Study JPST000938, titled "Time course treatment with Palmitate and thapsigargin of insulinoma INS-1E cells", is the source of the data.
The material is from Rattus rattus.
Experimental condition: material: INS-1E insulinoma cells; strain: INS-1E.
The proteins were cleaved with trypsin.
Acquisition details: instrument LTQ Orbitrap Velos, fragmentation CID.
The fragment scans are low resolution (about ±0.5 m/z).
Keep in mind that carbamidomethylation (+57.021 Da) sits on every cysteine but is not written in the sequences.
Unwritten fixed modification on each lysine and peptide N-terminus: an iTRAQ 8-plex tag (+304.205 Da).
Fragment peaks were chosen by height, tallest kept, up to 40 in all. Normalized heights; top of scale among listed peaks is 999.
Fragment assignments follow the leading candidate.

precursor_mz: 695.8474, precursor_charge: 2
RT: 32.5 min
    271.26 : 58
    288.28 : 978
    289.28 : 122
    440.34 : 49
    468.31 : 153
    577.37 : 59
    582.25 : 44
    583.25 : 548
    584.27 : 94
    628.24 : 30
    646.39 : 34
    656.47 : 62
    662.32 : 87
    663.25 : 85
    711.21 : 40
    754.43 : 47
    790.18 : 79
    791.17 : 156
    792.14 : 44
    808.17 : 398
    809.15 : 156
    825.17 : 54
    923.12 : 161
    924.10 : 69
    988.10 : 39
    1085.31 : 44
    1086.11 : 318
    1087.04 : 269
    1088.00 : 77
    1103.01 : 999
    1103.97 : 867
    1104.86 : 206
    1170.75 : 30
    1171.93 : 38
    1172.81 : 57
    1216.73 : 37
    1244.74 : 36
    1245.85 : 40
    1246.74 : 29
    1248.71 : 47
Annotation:
288.28,y2
440.34,a1
468.31,b1
583.25,b2
584.27,b2 iso1
662.32,y5-H2O
711.21,b3
790.18,y6-H2O
791.17,y6-NH3
792.14,y6-NH3 iso1
808.17,y6
809.15,y6 iso1
825.17,b4
923.12,y7
924.10,y7 iso1
1085.31,b6-H2O
Candidate: YDQNYDIR (99%)
Cleavages seen: 5 of 7
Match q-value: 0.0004